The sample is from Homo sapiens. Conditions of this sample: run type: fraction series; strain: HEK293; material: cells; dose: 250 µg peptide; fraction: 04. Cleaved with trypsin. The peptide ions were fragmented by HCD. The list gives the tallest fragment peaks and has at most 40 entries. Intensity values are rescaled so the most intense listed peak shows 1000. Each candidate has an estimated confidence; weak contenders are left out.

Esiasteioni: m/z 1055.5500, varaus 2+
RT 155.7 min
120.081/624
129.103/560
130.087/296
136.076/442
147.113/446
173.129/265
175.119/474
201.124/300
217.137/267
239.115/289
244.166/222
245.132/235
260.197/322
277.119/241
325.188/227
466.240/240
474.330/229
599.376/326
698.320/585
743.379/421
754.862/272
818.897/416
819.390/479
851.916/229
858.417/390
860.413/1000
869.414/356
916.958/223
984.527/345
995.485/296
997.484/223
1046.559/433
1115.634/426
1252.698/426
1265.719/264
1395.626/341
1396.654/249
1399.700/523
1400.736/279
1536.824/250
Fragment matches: y1 +K = 147.113 | y2 +I = 260.197 | y4 +TL = 474.330 | y10 = 1115.634 | y11 +H = 1252.698 | b2 +ML = 245.132 | b7 = 858.417 | b8 +H = 995.485 | b12 = 1395.626 | b12^2 = 698.320 | b13^2 +I = 754.862 | b14^2 +Q = 818.897 | b15^2 +T = 869.414 | y1-H2O = 129.103 | y1-NH3 = 130.087 | b15-H2O^2 = 860.413 | b16-H2O^2 = 916.958 | a2 = 217.137 | precursor-H2O^2 = 1046.559 | internal-SL-CO = 173.129 | internal-SL = 201.124 | internal-FE = 277.119 | Imm-F = 120.081
Likeliest peptide: MLFESLHHGLDDIQTLIK - near certain
Theoretical neutral mass: 2109.0929 Da
Precursor error: -3.5 ppm
Matched intensity: 62%
Protein: tRNA (guanine(27)-N(2))-dimethyltransferase (TRMT1L, Q7Z2T5)
Position in protein: 544-561
Protein's organism: Homo sapiens
Observed mass: 2109.085 Da
Stretches of unproven order: M1-L2, F3-H7, G9-D12